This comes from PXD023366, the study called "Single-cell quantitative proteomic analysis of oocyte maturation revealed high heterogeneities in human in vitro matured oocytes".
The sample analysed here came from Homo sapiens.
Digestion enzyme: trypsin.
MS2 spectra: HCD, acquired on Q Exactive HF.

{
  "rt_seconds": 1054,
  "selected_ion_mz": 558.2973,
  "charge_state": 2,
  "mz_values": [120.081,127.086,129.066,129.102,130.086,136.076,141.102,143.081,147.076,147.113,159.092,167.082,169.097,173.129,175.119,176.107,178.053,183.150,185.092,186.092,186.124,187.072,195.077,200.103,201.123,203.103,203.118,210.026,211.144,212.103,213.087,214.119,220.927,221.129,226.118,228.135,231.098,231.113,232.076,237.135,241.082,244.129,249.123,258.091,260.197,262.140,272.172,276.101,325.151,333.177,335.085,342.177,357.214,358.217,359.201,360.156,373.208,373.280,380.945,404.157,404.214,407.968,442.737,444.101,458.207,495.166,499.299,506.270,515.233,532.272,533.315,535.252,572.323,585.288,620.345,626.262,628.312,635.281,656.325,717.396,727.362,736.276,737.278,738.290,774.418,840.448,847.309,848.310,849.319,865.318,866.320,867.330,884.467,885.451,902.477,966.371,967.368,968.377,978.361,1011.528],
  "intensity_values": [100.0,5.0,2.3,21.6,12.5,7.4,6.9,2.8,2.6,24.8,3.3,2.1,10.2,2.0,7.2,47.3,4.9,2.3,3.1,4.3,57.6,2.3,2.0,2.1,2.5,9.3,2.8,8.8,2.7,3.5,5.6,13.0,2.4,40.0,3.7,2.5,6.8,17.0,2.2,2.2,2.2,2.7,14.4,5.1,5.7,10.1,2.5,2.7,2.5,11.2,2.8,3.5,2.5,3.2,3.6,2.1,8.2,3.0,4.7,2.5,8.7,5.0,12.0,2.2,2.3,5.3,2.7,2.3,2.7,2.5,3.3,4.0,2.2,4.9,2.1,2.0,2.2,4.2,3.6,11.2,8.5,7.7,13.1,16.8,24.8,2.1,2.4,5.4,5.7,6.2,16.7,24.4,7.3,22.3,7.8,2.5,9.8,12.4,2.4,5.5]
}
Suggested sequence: NVQGPSC[+57.0215]ILK
P(correct): 0.99
Monoisotopic mass: 1114.5805 Da; Intensity explained: 28%; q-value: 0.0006; Cleavage: one end was not made by the enzyme; Order not shown by the fragments: N1-V2
Fragment ions:
mz,ion
129.102,y1-H2O
130.086,y1-NH3
147.113,y1
186.124,a2
214.119,b2
260.197,y2
325.151,b3-NH3
342.177,b3
359.201,y6++
373.280,y3
442.737,y8-H2O++
458.207,int. PSC[+57.0215]I
533.315,y4
620.345,y5
717.396,y6
774.418,y7
884.467,y8-H2O
885.451,y8-NH3
902.477,y8